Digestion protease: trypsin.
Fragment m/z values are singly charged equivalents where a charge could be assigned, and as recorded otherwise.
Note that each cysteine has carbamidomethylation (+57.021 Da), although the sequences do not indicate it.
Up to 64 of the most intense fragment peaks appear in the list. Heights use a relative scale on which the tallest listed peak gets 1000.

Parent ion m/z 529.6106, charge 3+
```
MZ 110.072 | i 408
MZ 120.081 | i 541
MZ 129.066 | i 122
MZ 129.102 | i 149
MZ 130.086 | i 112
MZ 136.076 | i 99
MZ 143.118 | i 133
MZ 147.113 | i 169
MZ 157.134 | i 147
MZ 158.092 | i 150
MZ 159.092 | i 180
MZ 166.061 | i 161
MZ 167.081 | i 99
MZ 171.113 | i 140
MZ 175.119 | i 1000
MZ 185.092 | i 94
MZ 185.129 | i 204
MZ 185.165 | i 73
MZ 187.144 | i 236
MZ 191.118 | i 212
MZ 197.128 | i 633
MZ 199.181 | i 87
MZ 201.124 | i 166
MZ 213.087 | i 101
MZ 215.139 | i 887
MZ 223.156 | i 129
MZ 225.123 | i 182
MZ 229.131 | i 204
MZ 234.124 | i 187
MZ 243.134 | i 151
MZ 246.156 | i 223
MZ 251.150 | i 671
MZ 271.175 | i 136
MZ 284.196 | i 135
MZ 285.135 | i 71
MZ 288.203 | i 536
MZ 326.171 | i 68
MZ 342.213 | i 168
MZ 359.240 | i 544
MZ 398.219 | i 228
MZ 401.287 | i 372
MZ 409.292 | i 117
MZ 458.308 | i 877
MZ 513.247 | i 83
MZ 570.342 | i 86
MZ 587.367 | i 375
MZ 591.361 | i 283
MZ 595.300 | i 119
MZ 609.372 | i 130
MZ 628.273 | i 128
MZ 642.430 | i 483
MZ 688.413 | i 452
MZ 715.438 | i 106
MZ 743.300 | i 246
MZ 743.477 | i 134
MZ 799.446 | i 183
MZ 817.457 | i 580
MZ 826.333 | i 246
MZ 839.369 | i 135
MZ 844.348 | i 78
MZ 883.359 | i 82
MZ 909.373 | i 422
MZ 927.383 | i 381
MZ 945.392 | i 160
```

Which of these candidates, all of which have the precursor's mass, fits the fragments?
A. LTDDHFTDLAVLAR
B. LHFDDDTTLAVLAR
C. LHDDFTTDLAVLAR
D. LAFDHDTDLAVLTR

Select B (LHFDDDTTLAVLAR). Matching b and y ions: 7 for A, 13 for B, 8 for C and 2 for D.

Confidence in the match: 99%
Fragment assignments: 175.119 = y1 +R, 246.156 = y2 +A, 359.240 = y3 +L, 458.308 = y4 +V, 642.430 = y6 +LA, 743.477 = y7 +T, 251.150 = b2 +LH, 398.219 = b3 +F, 513.247 = b4 +D, 628.273 = b5 +D, 743.300 = b6 +D, 844.348 = b7 +T, 945.392 = b8 +T, 158.092 = y1-NH3, 229.131 = y2-NH3, 342.213 = y3-NH3, 826.333 = b7-H2O, 927.383 = b8-H2O, 223.156 = a2, 143.118 = int AV-CO, 157.134 = int LA-CO, 171.113 = int AV, 185.129 = int LA, 187.144 = int TL-CO, 197.128 = int TL-H2O, 215.139 = int TL, 284.196 = int LAV, 285.135 = int HF, 110.072 = Imm-H, 120.081 = Imm-F